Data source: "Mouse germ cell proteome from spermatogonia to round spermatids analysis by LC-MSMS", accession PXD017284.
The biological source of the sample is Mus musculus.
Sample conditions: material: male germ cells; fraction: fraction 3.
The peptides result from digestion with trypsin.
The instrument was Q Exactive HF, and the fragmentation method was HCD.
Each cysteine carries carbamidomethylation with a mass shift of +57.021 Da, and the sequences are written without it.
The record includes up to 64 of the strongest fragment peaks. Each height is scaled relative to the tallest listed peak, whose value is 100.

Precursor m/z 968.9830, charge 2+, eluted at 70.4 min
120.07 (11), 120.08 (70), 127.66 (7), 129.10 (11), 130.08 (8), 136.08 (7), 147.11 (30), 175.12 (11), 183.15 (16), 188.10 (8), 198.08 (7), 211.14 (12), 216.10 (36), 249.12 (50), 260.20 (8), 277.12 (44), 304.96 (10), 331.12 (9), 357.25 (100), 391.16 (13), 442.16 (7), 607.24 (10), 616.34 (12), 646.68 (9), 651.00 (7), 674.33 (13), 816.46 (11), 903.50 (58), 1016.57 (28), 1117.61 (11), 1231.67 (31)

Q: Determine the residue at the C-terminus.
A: K = lysine.

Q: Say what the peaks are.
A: 357.25 -> y3 | 120.08 -> imm. F | 903.50 -> y8 | 249.12 -> a2 | 277.12 -> b2 | 216.10 -> NT internal | 1231.67 -> y11 | 147.11 -> y1 | 1016.57 -> y9 | 183.15 -> PI-CO internal | 391.16 -> b3 | 616.34 -> y5 | 211.14 -> PI internal | 129.10 -> y1-H2O | 1117.61 -> y10 | 816.46 -> y7 | 607.24 -> b5 | 331.12 -> NTD internal | 130.08 -> y1-NH3 | 188.10 -> NT-CO internal | 260.20 -> y2

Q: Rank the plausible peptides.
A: FENTDVNTISSLCVPIK (0.99)